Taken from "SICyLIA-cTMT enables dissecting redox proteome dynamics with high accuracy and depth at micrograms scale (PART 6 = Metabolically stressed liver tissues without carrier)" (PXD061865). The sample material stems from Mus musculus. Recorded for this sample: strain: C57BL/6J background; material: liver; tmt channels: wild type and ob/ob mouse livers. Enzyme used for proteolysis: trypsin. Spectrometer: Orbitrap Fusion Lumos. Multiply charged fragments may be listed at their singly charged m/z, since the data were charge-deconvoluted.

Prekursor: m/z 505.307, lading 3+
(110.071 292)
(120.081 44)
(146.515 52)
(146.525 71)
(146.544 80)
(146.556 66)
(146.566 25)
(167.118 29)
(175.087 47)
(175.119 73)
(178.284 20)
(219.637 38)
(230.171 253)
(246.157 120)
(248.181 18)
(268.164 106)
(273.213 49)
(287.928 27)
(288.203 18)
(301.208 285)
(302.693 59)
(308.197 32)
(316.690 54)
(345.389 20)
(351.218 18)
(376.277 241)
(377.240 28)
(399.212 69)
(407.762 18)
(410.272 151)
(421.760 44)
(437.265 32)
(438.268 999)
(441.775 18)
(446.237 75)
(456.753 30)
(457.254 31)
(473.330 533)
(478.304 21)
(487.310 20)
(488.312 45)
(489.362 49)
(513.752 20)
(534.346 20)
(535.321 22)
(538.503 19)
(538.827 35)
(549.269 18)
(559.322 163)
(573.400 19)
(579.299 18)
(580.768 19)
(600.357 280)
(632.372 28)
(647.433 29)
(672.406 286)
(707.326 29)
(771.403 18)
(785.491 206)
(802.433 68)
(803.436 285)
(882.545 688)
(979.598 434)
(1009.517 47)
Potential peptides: {"[TMT6plex]-AHPPPLLLAEAR": 0.99}
Chemical formula: C67[13C]4H117N18[15N]O17 | Bond coverage: 10 of 11 | Source protein: Protein cordon-bleu (Cobl, Q5NBX1) | Position in protein: 1095-1106 | Order not fixed by the main ion series: A9-E10
Peak assignments: H immonium at 110.071, y1 at 175.119, b2(2+) at 219.637, cleaved tag at 230.171, y2 at 246.157, b3(2+) at 268.164, a1 at 273.213, b1 at 301.208, internal PPL at 308.197, b4(2+) at 316.690, a2 at 410.272, b6(2+) at 421.760, b2 at 438.268, y8(2+) at 441.775, y4 at 446.237, b7(2+) at 478.304, b3 at 535.321, y10(2+) at 538.827, y5 at 559.322, b4 at 632.372, y6 at 672.406, y7 at 785.491, y8 at 882.545, y9 at 979.598